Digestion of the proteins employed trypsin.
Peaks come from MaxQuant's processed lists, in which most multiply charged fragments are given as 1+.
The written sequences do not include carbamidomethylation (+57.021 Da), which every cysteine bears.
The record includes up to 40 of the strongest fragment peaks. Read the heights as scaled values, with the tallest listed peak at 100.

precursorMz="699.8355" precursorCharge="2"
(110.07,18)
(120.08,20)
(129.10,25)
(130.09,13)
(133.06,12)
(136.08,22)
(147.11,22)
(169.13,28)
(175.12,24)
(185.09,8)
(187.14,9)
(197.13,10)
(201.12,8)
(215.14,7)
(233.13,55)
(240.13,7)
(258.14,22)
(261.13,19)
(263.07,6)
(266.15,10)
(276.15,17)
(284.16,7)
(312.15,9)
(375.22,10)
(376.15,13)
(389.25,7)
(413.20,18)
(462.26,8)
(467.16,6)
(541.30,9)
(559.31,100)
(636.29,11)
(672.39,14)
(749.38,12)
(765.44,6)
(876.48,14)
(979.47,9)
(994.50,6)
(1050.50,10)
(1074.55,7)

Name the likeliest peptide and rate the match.
M(+15.99)LDM(+15.99)GFIPSVEK
Probability: 0.99

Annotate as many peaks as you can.
559.31: y5, 233.13: a2, 129.10: y1-H2O, 147.11: y1, 258.14: y2-H2O, 120.08: immonium F, 261.13: b2, 413.20: int(PSVE), 276.15: y2, 672.39: y6, 876.48: y8, 376.15: b3, 130.09: y1-NH3, 197.13: b2-CH4SO, 375.22: y3, 266.15: int(PSV-H2O), 541.30: y5-H2O, 312.15: b3-CH4SO, 462.26: y4, 185.09: int(PS), 1074.55: y10-CH4SO, 284.16: int(PSV), 467.16: int(DM(+15.99)GF), 263.07: int(DM(+15.99))

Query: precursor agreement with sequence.
Using the theoretical m/z of 699.8358, one obtains an error of -0.4 ppm.

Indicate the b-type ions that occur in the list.
b2 and b3.